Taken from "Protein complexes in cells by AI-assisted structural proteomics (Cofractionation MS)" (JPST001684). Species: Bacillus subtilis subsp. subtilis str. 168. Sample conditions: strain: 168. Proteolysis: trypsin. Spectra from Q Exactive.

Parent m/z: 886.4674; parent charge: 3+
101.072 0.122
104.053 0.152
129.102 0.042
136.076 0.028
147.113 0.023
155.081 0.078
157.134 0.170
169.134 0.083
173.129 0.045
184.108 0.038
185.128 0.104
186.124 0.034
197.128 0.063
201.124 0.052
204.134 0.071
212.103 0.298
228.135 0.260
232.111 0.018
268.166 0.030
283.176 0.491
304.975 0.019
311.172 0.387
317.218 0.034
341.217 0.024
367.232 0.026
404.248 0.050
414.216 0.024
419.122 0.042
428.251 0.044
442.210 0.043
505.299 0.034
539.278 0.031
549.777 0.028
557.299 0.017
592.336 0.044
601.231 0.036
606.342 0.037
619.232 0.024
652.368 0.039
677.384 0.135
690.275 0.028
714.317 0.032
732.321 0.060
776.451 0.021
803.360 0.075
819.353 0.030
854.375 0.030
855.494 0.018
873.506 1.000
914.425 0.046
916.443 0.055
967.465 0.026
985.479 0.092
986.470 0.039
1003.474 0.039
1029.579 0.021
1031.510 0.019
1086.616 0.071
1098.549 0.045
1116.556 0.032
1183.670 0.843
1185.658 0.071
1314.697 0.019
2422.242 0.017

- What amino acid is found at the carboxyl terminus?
  Lysine, symbol K.

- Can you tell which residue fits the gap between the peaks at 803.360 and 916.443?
  Spacing 113.083 -> leucine or isoleucine (L/I), residue mass 113.084.

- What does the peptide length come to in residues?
  27 residues long.

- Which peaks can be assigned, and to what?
  y1 at 147.113, y2 at 204.134, y3 at 317.218, y4 at 404.248, y5 at 505.299, y6 at 606.342, y7 at 677.384, y8 at 776.451, y9 at 873.506, y12 at 1086.616, y13 at 1183.670, y13 2+ at 592.336, y14 at 1314.697, b2 at 185.128, b7 at 690.275, b8 at 803.360, b9 at 916.443, b10 at 1003.474, b11 at 1116.556, y1-H2O at 129.102, y2-H2O at 186.124, y9-H2O at 855.494, y9-H2O 2+ at 428.251, b11-H2O at 1098.549, a2 at 157.134, int(PG) at 155.081, int(VP-CO) at 169.134, int(SL-CO) at 173.129, int(VP) at 197.128, int(SL) at 201.124, int(PGG) at 212.103, int(VQ) at 228.135, int(PVA) at 268.166, int(PGGV) at 311.172, int(IVQ) at 341.217, int(VPVA) at 367.232, int(N(deam)GMD) at 419.122, Q immonium at 101.072, M immonium at 104.053

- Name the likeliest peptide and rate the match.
  ALN(deam)GMDSLLSIVQMPGGVPVATTSIGK
ID confidence: 90%

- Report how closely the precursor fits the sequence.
  The error is -0.5 ppm, given a calculated m/z of 886.4678.